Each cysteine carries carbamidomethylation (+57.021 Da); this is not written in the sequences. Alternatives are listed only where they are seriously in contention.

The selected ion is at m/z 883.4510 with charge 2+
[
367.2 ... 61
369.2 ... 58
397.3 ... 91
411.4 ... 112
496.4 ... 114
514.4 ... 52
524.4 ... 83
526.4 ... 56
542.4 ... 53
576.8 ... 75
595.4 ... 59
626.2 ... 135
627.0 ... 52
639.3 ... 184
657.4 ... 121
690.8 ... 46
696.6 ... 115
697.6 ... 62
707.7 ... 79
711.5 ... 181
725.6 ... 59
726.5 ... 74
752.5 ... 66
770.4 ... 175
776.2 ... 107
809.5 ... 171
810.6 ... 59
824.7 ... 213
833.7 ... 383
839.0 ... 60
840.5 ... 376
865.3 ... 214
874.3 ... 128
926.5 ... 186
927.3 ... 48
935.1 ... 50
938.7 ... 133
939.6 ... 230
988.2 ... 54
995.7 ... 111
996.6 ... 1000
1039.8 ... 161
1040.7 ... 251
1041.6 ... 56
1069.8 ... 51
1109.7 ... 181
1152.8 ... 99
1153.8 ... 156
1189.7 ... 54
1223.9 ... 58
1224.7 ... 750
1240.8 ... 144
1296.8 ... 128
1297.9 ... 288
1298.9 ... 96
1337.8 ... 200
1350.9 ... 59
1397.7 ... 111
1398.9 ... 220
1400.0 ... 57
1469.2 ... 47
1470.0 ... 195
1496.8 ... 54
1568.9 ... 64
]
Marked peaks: y3 (369.2) | y6 (711.5) | y7 (840.5) | y8 (939.6) | y9 (996.6) | y10 (1109.7) | y11 (1224.7) | y12 (1337.8) | b5 (542.4) | b6 (657.4) | b7 (770.4) | b9 (926.5) | b13 (1397.7) | b14 (1496.8) | b4-H2O (411.4) | b5-H2O (524.4) | b6-H2O (639.3) | b7-H2O (752.5) | b8-H2O (809.5) | a5 (514.4) | b8-H2O isotope (810.6) | b9 isotope (927.3)
Assignment: EGELIDLGVENDIVDK(+8)
ID confidence: 0.99
Lower-ranked matches: nothing close
Mods: a heavy SILAC label on K16; Molecular formula: C69[13C]6H124N16[15N]2O30; Precursor error: +0.1 ppm; Share of listed intensity explained: 49%; Protein match: Protein RecA (recA, A6QGI4); Position in protein: 270-285; Stretches of unproven order: E1-L4, N11-I13, D15-K16

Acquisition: Species sampled: Staphylococcus aureus subsp. aureus str. Newman. Conditions of this sample: strain: Newman; material: cells; medium: chemically defined medium without methionine; treatment: methionine addition after methionine deprivation; dose: 10 mM methionine. Proteolysis was carried out with trypsin. Fragment masses are of low resolution, good to about 0.5 m/z.